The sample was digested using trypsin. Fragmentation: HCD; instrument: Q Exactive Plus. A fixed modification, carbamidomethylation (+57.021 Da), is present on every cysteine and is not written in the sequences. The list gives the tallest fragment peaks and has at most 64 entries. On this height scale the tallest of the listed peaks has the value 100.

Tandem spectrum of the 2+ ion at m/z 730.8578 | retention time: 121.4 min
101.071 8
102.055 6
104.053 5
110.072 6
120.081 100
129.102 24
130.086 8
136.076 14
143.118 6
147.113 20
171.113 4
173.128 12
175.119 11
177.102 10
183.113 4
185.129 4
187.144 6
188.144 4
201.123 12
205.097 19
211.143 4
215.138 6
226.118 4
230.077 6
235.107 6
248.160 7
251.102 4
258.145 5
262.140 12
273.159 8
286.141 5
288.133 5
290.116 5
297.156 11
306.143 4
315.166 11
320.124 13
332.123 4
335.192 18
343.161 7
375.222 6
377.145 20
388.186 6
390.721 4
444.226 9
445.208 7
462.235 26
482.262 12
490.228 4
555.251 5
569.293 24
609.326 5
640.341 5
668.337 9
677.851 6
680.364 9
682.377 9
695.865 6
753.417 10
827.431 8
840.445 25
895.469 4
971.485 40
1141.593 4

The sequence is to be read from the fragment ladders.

Since the precursor at m/z 730.8578 has charge 2+, its neutral mass is 1459.701 Da.

y ions: C-terminus first, starting mass water plus a proton (19.018):
y1 147.113: +128.095 = K
y2 248.160: +101.047 = T
y3 335.192: +87.032 = S
y4 482.262: +147.070 = F
y5 569.293: +87.031 = S
y6 682.377: +113.084 = L/I
y7 753.417: +71.040 = A
y8 840.445: +87.028 = S
y9 971.485: +131.040 = M
y11 1141.593: +170.108 = a gap that fits A + V, or G + L/I (order open)
From the last y ion up to MH+: 319.12 = a gap, not read here

The b ladder begins at 1.007 (a proton) and is read from the N-terminus:
b2 205.097: +204.090 = a gap that fits F + G (order open)
b3 320.124: +115.027 = D
b4 377.145: +57.021 = G
b5 490.228: +113.083 = L/I

These steps get as far as [204.090 Da]DGLMSALSFSTK, leaving the gaps open. L is written for L/I.

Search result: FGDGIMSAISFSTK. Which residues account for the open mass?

FG weighs 204.090, for the gap of 204.090.
The peptide's calculated mass is 1459.702 Da.

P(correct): 0.99
Interpreted peaks: {"imm(M)": 104.05, "imm(F)": 120.08, "y1-H2O": 129.10, "y1-NH3": 130.09, "internal GI-CO": 143.12, "y1": 147.11, "internal GI": 171.11, "internal IS-CO": 173.13, "a2": 177.10, "internal IS-H2O": 183.11, "internal AI": 185.13, "internal IS": 201.12, "b2": 205.10, "internal GDG": 230.08, "internal SF": 235.11, "y2": 248.16, "internal DGI": 286.14, "internal MSA": 290.12, "b3": 320.12, "y3": 335.19, "internal GDGI": 343.16, "b4": 377.15, "a5": 462.24, "y4": 482.26, "b5": 490.23, "y5": 569.29, "y6": 682.38, "y7": 753.42, "y8": 840.45, "y9": 971.49, "y11": 1141.59}